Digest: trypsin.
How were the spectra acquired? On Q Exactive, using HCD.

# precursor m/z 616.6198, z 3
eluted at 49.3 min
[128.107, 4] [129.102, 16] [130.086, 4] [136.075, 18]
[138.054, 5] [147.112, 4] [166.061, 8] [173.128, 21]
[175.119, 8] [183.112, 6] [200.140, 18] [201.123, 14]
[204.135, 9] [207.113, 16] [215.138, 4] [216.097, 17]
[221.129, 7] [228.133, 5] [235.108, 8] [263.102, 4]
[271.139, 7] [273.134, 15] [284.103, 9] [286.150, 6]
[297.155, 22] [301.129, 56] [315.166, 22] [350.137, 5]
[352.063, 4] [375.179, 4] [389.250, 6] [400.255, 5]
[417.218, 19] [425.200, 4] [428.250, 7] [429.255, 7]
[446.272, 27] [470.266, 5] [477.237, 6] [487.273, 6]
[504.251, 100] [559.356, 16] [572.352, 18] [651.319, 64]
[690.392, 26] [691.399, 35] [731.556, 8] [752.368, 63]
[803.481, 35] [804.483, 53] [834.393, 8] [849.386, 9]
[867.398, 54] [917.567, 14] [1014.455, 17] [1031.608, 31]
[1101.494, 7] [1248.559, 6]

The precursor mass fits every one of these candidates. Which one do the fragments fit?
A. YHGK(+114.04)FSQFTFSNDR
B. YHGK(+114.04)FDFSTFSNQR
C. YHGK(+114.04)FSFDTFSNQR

YHGK(+114.04)FSFDTFSNQR, option C.

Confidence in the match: 0.99
Peak identities: 504.251 y4, 651.319 y5, 752.368 y6, 301.129 b2, 867.398 y7, 417.218 y3, 136.075 imm. Y, 1014.455 y8, 207.113 internal FS-CO, 273.134 a2, 849.386 y7-H2O, 834.393 b6, 175.119 y1, 235.108 internal FS, 1101.494 y9, 1248.559 y10, 286.150 y2-NH3, 350.137 internal SFD, 425.200 y7-H2O^2, 263.102 internal FD